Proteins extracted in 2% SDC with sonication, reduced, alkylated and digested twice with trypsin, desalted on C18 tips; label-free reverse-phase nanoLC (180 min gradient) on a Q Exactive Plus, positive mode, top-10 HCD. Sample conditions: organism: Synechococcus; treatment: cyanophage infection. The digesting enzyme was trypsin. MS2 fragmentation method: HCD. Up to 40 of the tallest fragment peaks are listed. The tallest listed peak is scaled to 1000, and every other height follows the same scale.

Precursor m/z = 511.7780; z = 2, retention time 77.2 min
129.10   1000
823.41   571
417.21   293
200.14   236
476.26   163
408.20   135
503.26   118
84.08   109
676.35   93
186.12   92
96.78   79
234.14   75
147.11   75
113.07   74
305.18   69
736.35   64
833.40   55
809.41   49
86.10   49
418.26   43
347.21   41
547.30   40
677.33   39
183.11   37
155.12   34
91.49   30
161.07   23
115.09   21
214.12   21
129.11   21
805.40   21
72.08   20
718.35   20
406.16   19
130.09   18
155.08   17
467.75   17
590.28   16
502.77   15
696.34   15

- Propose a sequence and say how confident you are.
  AKFEELASK, probability 99%

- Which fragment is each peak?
  imm. K-NH3 84.08, imm. L/I 86.10, y1-H2O 129.10, y1-NH3 130.09, y1 147.11, b2-NH3 183.11, b2 200.14, y2 234.14, y3 305.18, b3 347.21, FEE internal 406.16, y4 418.26, y8-NH3²⁺ 467.75, y8²⁺ 476.26, precursor-H2O²⁺ 502.77, precursor-NH3²⁺ 503.26, y5 547.30, y6 676.35, y7-H2O 805.40, y7 823.41

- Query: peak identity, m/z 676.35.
  The identity of the m/z 676.35 peak is y6: the last 6 residues (EELASK), charge 1+.

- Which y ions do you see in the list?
  y1, y2, y3, y4, y5, y6, y7 and y8.